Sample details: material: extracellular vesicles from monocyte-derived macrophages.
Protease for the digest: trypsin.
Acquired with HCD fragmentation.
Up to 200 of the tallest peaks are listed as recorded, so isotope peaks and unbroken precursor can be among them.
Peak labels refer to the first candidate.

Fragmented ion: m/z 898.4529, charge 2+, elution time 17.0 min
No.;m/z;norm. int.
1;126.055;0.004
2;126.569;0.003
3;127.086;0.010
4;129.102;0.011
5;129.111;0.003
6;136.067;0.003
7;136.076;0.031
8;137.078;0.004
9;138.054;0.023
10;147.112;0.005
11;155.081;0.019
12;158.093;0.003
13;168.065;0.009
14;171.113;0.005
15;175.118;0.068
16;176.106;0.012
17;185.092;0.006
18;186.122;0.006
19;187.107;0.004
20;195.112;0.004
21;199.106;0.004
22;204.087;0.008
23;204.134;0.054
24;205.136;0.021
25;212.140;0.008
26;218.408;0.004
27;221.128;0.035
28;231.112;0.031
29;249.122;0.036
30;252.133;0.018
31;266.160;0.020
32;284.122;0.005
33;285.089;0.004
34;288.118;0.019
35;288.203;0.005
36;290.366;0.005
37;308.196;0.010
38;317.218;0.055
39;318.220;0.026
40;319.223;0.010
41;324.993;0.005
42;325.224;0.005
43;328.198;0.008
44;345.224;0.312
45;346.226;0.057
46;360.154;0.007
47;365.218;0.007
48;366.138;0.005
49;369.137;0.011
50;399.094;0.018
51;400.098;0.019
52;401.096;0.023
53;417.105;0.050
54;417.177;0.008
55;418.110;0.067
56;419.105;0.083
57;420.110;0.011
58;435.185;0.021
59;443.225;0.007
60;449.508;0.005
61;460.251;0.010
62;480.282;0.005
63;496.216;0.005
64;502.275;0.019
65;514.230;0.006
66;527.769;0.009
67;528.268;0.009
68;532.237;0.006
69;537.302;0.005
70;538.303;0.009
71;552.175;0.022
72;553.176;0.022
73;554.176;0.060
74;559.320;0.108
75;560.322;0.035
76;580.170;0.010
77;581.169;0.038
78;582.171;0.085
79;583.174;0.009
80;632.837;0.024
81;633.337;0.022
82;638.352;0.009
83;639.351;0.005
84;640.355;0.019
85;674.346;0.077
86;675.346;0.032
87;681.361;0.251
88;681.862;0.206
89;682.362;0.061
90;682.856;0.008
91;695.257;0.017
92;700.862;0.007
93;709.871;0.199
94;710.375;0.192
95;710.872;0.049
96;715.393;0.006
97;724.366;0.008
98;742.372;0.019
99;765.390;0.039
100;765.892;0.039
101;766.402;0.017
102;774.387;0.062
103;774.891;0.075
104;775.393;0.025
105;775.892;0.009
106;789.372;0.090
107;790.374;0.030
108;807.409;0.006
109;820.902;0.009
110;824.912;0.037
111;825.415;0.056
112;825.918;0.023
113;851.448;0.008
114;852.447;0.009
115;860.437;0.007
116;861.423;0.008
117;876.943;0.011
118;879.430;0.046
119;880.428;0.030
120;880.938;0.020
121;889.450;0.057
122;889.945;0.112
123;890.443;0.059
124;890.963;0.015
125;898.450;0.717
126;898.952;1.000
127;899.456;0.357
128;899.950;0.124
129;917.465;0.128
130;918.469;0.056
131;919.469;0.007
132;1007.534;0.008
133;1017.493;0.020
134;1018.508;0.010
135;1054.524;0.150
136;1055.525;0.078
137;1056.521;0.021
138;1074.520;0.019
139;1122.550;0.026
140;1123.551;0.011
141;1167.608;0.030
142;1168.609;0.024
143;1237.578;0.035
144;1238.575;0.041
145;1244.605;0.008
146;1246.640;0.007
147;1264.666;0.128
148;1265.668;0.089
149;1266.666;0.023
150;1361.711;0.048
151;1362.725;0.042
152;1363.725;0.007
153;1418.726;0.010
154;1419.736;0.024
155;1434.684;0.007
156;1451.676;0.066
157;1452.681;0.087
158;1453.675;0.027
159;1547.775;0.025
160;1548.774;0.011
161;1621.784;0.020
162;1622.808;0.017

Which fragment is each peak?
175.12 y1
288.20 y2
345.22 y3
460.25 y4
559.32 y5
674.35 y6
789.37 y7
917.47 y8
1054.52 y9
527.77 y9++
1167.61 y10
1264.67 y11
632.84 y11++
1361.71 y12
681.36 y12++
1418.73 y13
709.87 y13++
1547.78 y14
774.39 y14++
824.91 y15++
249.12 b2
435.19 b4
532.24 b5
742.37 b7
879.43 b8
1007.53 b9
1122.55 b10
1237.58 b11
1451.68 b13
1621.78 b15
158.09 y1-NH3
328.20 y3-NH3
443.23 y4-NH3
1246.64 y11-H2O
700.86 y13-H2O++
765.39 y14-H2O++
231.11 b2-H2O
360.15 b3-H2O
417.18 b4-H2O
514.23 b5-H2O
724.37 b7-H2O
861.42 b8-H2O
221.13 a2
889.45 p-H2O++
889.95 p-NH3++
898.45 p++
127.09 internal-GP-CO
155.08 internal-GP
171.11 internal-GI
195.11 internal-PP
252.13 internal-GPP
266.16 internal-HK
284.12 internal-EGP
288.12 internal-TEG
308.20 internal-PPL
365.22 internal-GPPL
496.22 internal-HKDD
346.23 y3 iso1
528.27 y9++ iso1
560.32 y5 iso1
633.34 y11++ iso1
675.35 y6 iso1
681.86 y12++ iso1
682.36 y12++ iso2
710.38 y13++ iso1
710.87 y13++ iso2
765.89 y14-H2O++ iso1
774.89 y14++ iso1
775.39 y14++ iso2
775.89 y14++ iso3
790.37 y7 iso1
825.42 y15++ iso1
825.92 y15++ iso2
880.43 b8 iso1
890.44 p-NH3++ iso1
898.95 p++ iso1
899.46 p++ iso2
918.47 y8 iso1
919.47 y8 iso2
1055.53 y9 iso1
1056.52 y9 iso2
1123.55 b10 iso1
1168.61 y10 iso1
1238.58 b11 iso1
1265.67 y11 iso1
1266.67 y11 iso2
1362.73 y12 iso1
1363.73 y12 iso2
1452.68 b13 iso1
1453.68 b13 iso2
1548.77 y14 iso1

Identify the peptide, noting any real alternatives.
FTEGPPLHKDDVN[Deamidated]GIR (confidence 0.99)

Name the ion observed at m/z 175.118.
The peak at m/z 175.118 belongs to y1, i.e. the last residue (R), charge 1+.

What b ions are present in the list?
b2, b4, b5, b7, b8, b9, b10, b11, b13 and b15.

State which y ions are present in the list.
y1, y2, y3, y4, y5, y6, y7, y8, y9, y10, y11, y12, y13, y14 and y15.

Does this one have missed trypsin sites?
The number of missed sites is 1: after K9.